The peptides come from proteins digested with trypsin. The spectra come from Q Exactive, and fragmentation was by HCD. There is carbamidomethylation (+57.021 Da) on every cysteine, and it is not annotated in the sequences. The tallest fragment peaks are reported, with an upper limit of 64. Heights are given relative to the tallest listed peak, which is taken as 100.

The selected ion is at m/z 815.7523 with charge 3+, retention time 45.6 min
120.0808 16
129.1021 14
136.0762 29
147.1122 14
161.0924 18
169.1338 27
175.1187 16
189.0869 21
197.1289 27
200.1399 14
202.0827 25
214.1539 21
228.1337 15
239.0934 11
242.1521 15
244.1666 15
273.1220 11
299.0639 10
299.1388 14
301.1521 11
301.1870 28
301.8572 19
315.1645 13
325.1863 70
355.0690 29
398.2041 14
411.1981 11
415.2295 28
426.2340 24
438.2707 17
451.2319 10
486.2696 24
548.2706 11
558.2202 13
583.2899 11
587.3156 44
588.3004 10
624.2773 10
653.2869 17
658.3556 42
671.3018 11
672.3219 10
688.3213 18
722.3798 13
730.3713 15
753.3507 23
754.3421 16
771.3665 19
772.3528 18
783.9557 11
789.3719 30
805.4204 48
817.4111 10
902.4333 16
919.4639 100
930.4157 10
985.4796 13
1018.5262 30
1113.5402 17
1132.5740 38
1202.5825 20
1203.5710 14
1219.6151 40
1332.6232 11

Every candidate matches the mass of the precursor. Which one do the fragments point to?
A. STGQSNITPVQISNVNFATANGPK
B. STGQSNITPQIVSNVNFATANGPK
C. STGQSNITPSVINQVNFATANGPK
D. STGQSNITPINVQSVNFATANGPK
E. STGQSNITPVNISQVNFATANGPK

A, i.e. STGQSNITPVQISNVNFATANGPK. The matched b and y ions number 17 for A, 15 for B, 13 for C, 14 for D and 14 for E.

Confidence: 0.99
Fragment assignments:
919.4639,y9+
325.1863,int. PVQ
805.4204,y8+
587.3156,y6+
658.3556,y7+
1219.6151,y12+
1132.5740,y11+
1018.5262,y10+
789.3719,b8+
301.1870,y3+
415.2295,y4+
197.1289,int. PV
169.1338,int. PV-CO
202.0827,int. SN
426.2340,int. NITP
486.2696,y5+
189.0869,b2+
214.1539,int. QI-CO
1202.5825,y12-NH3+
771.3665,b8-H2O+
161.0924,a2+
688.3213,b7+
772.3528,b8-NH3+
1113.5402,b11+
438.2707,int. PVQI
120.0808,F immonium
902.4333,y9-NH3+
228.1337,int. NI
244.1666,y2+
242.1521,int. QI
398.2041,y4-NH3+
129.1021,y1-H2O+
147.1122,y1+
200.1399,int. NI-CO
985.4796,b10+
558.2202,b6-NH3+
315.1645,int. SNI
671.3018,b7-NH3+
301.1521,int. SNV
451.2319,y9-H2O++